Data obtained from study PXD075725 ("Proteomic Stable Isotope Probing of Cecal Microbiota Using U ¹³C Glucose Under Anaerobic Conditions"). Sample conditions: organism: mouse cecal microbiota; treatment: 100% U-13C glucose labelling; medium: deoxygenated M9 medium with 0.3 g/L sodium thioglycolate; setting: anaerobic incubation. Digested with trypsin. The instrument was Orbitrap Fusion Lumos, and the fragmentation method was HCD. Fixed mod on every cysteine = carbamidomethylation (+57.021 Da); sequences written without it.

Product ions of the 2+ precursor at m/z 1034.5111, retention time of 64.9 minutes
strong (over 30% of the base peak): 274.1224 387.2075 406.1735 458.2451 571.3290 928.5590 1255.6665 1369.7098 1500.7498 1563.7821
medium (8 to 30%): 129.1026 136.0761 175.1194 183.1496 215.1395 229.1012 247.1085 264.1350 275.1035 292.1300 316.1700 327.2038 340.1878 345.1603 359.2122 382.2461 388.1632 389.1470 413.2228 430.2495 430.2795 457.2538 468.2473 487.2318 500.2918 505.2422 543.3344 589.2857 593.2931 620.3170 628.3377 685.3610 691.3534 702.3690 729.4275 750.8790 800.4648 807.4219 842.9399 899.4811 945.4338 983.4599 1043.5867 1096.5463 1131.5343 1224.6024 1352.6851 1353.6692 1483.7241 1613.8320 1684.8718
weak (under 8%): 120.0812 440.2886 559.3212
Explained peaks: 175.12 [y1 +R], 457.25 [y4 +PNA], 620.32 [y5 +Y], 691.35 [y6 +A], 983.46 [y8 +YE], 1096.55 [y9 +I], 1224.60 [y10 +Q], 1563.78 [y13 +PLE], 292.13 [b2 +QY], 406.17 [b3 +N], 505.24 [b4 +V], 274.12 [b2-H2O], 275.10 [b2-NH3], 388.16 [b3-H2O], 389.15 [b3-NH3], 487.23 [b4-H2O], 264.14 [a2], 340.19 [int(PLE)], 468.25 [int(PLEQ)], 136.08 [immonium Y]
Suggested sequence: QYNVPLEQIYEAYPNAR
Conf.: near certain
Mods: none | Chemical formula: C94H138N24O29 | Theoretical neutral mass: 2067.0062 Da | Precursor error: +0.7 ppm | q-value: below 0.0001 | Precursor neutral mass: 2067.008 Da | Order not fixed by the main ion series: Q1-Y2, P5-E7, Y10-E11, P14-A16